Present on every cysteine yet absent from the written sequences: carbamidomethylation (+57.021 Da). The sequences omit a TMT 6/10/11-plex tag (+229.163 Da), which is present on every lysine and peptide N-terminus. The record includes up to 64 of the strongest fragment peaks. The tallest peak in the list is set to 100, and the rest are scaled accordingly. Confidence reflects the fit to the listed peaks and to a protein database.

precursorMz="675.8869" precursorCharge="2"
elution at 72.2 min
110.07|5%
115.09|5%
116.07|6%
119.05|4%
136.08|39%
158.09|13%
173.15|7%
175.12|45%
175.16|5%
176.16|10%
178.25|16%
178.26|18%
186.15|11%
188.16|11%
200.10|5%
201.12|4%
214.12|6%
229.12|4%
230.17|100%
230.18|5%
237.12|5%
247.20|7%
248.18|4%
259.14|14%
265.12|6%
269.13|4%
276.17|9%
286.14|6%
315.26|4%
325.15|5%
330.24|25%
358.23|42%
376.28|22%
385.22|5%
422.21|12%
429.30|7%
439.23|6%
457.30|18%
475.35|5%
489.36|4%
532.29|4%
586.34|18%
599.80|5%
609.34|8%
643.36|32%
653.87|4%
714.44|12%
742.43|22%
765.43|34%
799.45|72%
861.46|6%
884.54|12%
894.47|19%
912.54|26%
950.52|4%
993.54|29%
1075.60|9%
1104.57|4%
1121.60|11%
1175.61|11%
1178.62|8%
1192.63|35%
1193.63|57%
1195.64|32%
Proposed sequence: QVEGVGLYTR 99%
Mods: only the fixed ones; Monoisotopic mass: 1349.7506 Da; Precursor mass error: +6.4 ppm; Matched intensity: 65%; Backbone bonds with an ion: 9 of 9; From protein: Putative Se/S carrier protein-like domain-containing protein (Dhaf_3909, B8FSD6); Species: Desulfitobacterium hafniense; Neutral mass: 1349.759 Da
Ion assignments: 136.08 -> Imm-Y | 158.09 -> y1-NH3 | 175.12 -> y1 | 201.12 -> internal VE-CO | 214.12 -> internal GVG | 229.12 -> internal VE | 230.17 -> whole tag | 237.12 -> internal YT-CO | 259.14 -> y2-NH3 | 265.12 -> internal YT | 276.17 -> y2 | 286.14 -> internal VEG | 330.24 -> a1 | 358.23 -> b1 | 422.21 -> y3-NH3 | 429.30 -> a2 | 439.23 -> y3 | 457.30 -> b2 | 586.34 -> b3 | 609.34 -> y5 | 643.36 -> b4 | 714.44 -> a5 | 742.43 -> b5 | 765.43 -> y7 | 799.45 -> b6 | 884.54 -> a7 | 894.47 -> y8 | 912.54 -> b7 | 993.54 -> y9 | 1075.60 -> b8

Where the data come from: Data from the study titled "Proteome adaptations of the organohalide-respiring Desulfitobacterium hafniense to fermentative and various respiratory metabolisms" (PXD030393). This one is from Desulfitobacterium hafniense DCB-2. Conditions of this sample: strain: DCB-2; material: cells; extract: OFF-Gel peptide fraction; fraction: 07. Protease used: trypsin. Acquired on Orbitrap Fusion Lumos with HCD.